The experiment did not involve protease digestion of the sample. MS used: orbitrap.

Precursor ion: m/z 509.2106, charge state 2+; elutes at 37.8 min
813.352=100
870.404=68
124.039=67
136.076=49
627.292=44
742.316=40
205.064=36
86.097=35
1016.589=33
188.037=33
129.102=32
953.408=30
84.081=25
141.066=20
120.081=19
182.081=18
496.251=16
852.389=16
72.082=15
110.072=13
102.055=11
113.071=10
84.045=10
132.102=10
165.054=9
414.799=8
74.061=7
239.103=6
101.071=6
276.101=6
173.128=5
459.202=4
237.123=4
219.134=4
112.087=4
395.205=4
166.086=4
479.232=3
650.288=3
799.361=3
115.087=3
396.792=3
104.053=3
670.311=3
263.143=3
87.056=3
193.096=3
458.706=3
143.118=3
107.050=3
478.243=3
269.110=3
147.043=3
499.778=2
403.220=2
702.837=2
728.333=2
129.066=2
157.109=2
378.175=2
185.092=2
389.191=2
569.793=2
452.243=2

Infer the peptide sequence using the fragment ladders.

In neutral form, the 2+ precursor at m/z 509.2106 has a mass of 1016.407 Da.

y ions read from the C-terminal end; the starting point is water plus a proton (19.018):
y1 182.081: +163.063 = Y
y2 239.103: +57.022 = G
y3 395.205: +156.102 = R
y4 496.251: +101.046 = T
y5 627.292: +131.041 = M
y6 742.316: +115.024 = D
y7 813.352: +71.036 = A
The whole peptide (MH+) lies 204.06 above the last y ion, matching a gap that fits C + T, or G + M(+15.99) (order open)

Reading from the N-terminal end, the b series starts at a proton (1.007):
b2 205.064: +204.057 = a gap that fits C + T, or G + M(+15.99) (order open)
b3 276.101: +71.037 = A

So far the sequence reads [gap 204.057]ADMTRGY, with masses in place of the unread parts.

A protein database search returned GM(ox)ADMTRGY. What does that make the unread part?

GM(ox) accounts for the 204.057 gap (calc. 204.057).
Whole peptide: calculated 1016.406 Da, measured 1016.407.

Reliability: near certain, 99%
Fragment annotation:
| m/z | ion |
|---|---|
| 74.061 | immonium T |
| 104.053 | immonium M |
| 112.087 | immonium R-17 |
| 136.076 | immonium Y |
| 141.066 | b(2)-64 |
| 182.081 | y(1) |
| 205.064 | b(2) |
| 239.103 | y(2) |
| 276.101 | b(3) |
| 378.175 | y(3)-17 |
| 395.205 | y(3) |
| 478.243 | y(4)-18 |
| 496.251 | y(4) |
| 627.292 | y(5) |
| 742.316 | y(6) |
| 813.352 | y(7) |